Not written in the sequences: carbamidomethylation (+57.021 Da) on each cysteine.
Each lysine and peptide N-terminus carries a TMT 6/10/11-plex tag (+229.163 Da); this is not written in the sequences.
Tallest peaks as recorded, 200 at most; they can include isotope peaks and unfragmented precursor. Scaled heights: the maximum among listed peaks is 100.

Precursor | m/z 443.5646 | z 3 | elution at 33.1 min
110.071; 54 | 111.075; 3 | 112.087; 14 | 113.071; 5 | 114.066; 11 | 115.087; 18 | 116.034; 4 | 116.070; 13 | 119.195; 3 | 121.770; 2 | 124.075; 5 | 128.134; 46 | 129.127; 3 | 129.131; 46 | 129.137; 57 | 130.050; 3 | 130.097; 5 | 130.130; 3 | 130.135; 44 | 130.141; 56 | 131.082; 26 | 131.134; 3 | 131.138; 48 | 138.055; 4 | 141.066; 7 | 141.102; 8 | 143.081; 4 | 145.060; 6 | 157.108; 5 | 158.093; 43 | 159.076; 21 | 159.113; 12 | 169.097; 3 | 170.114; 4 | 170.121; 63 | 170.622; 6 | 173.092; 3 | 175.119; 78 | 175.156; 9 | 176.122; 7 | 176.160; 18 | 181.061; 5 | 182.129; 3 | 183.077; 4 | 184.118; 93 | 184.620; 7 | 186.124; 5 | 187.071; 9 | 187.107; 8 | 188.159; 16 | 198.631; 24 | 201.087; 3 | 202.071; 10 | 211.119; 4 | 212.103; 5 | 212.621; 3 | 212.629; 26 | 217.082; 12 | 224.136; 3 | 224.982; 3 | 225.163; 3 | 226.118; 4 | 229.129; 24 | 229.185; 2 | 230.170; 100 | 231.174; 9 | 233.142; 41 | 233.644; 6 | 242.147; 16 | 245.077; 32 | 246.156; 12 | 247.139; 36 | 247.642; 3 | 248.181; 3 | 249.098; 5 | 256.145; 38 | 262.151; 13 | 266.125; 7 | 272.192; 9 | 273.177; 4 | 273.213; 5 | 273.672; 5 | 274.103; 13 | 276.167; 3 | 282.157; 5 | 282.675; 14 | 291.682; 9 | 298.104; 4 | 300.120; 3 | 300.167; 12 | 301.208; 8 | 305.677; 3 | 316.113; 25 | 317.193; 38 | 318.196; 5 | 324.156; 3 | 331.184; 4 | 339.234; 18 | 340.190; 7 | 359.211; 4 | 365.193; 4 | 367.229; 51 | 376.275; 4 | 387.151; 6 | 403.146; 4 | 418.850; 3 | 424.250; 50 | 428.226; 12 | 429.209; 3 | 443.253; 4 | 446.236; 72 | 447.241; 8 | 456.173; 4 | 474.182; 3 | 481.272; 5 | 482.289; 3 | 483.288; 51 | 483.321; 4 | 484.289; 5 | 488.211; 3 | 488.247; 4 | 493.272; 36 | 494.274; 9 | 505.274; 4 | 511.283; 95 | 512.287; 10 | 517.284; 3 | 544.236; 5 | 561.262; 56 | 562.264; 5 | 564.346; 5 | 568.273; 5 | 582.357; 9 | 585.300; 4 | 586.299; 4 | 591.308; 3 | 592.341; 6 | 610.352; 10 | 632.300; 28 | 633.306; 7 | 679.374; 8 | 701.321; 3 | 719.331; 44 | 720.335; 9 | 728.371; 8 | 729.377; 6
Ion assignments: y1 +R = 175.119 | y2 +A = 246.156 | y3 +A = 317.193 | y4 +E = 446.236 | y5 +D = 561.262 | y6 +A = 632.300 | y7 +S = 719.331 | b1 +H = 367.229 | b1^2+ = 184.118 | b2 +G = 424.250 | b2^2+ = 212.629 | b3 +S = 511.283 | b3^2+ = 256.145 | b4 +V = 610.352 | b4^2+ = 305.677 | y1-H2O = 157.108 | y1-NH3 = 158.093 | y2-NH3 = 229.129 | y3-NH3 = 300.167 | y4-H2O = 428.226 | y4-NH3 = 429.209 | y5-NH3 = 544.236 | y7-H2O = 701.321 | b3-H2O = 493.272 | b3-H2O^2+ = 247.139 | b4-H2O = 592.341 | b5-H2O = 679.374 | b5-H2O^2+ = 340.190 | a1 = 339.234 | a3 = 483.288 | a4 = 582.357 | int. AA-CO = 115.087 | int. SA-CO = 131.082 | int. SA-H2O = 141.066 | int. AA = 143.081 | int. GS = 145.060 | int. SA = 159.076 | int. SV-CO = 159.113 | int. SV-H2O = 169.097 | int. EA-CO = 173.092 | int. EA-H2O = 183.077 | int. AD = 187.071 | int. SV = 187.107 | int. EA = 201.087 | int. DE-CO = 217.082 | int. DE = 245.077 | int. SAD = 274.103 | int. ADE-H2O = 298.104 | int. ADE = 316.113 | int. ADEA = 387.151 | int. SADE = 403.146 | immonium H = 110.071 | immonium R-NH3 = 112.087 | intact tag = 230.170 | reporter ion = 128.134 | reporter ion = 129.127 | reporter ion = 129.131 | reporter ion = 129.137 | reporter ion = 130.130 | reporter ion = 130.135 | reporter ion = 130.141 | reporter ion = 131.134 | reporter ion = 131.138 | immonium H iso1 = 111.075 | y1 iso1 = 176.122 | b1^2+ iso1 = 184.620 | intact tag iso1 = 231.174 | b3-H2O^2+ iso1 = 247.642 | y3 iso1 = 318.196 | y4 iso1 = 447.241 | a3 iso1 = 484.289 | b3-H2O iso1 = 494.274 | b3 iso1 = 512.287 | y5 iso1 = 562.264 | y6 iso1 = 633.306 | y7 iso1 = 720.335
Likeliest peptide: HGSVSADEAAR
Chance of being right: 0.99
Mods: only the fixed ones; Intensity explained: 78%; Bond coverage: 10 of 10

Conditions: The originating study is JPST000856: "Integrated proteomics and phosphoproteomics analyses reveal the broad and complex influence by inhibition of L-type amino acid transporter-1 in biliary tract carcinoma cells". Sample origin: Homo sapiens. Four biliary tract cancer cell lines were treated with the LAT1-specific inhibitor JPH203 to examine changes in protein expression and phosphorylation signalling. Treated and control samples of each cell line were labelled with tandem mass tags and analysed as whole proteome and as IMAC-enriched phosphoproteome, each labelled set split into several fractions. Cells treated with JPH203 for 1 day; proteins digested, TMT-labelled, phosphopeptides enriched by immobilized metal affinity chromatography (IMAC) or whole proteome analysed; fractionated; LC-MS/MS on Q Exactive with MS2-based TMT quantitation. Recorded for this sample: strain: KKU-213; material: biliary tract cancer cells; extract: whole proteome. Digested with trypsin. Data acquired on Q Exactive.